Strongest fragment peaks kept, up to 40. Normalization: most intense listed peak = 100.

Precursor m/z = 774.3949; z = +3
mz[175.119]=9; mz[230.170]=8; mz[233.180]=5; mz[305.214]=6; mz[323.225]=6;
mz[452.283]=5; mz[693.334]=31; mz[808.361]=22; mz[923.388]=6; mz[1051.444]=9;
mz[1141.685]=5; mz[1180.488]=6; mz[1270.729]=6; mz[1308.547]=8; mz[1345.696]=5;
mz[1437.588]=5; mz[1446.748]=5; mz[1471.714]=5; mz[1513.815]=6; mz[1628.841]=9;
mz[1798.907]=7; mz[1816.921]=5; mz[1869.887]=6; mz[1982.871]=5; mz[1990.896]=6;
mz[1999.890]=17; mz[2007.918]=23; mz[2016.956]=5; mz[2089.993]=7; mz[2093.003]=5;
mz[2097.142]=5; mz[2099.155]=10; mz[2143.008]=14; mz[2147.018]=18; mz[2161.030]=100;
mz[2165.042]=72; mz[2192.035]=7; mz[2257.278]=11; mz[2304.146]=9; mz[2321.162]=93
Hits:
1. (tmtpro)-FK(tmtpro)EQEQDDSTVAC(cam)R (0.99)
Precursor error: +0.6 ppm
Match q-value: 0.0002
From protein: Lysine-specific demethylase (Kdm3b, A0A8I5ZXX2)
Species: Rattus norvegicus
Order not fixed by the main ion series: S9-T10, V11-C13
Interpreted peaks:
mz[175.119]=9 y1; mz[230.170]=8 none; mz[233.180]=5 none; mz[305.214]=6 whole tag; mz[323.225]=6 none;
mz[452.283]=5 b1; mz[693.334]=31 y6; mz[808.361]=22 y7; mz[923.388]=6 y8; mz[1051.444]=9 y9;
mz[1141.685]=5 b4; mz[1180.488]=6 y10; mz[1270.729]=6 b5; mz[1308.547]=8 y11; mz[1345.696]=5 none;
mz[1437.588]=5 y12; mz[1446.748]=5 none; mz[1471.714]=5 none; mz[1513.815]=6 b7; mz[1628.841]=9 b8;
mz[1798.907]=7 b10-H2O; mz[1816.921]=5 b10; mz[1869.887]=6 y13; mz[1982.871]=5 none; mz[1990.896]=6 none;
mz[1999.890]=17 none; mz[2007.918]=23 none; mz[2016.956]=5 none; mz[2089.993]=7 none; mz[2093.003]=5 none;
mz[2097.142]=5 none; mz[2099.155]=10 none; mz[2143.008]=14 none; mz[2147.018]=18 none; mz[2161.030]=100 none;
mz[2165.042]=72 none; mz[2192.035]=7 none; mz[2257.278]=11 none; mz[2304.146]=9 none; mz[2321.162]=93 parent

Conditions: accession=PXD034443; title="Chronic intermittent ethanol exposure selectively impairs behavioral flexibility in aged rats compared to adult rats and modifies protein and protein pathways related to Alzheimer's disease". The sample originates from Rattus norvegicus. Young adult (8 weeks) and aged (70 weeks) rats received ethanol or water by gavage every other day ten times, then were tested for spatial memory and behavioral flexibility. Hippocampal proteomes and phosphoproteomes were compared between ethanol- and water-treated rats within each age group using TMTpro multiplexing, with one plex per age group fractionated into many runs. Cleaved with trypsin. MS used: Q Exactive HF.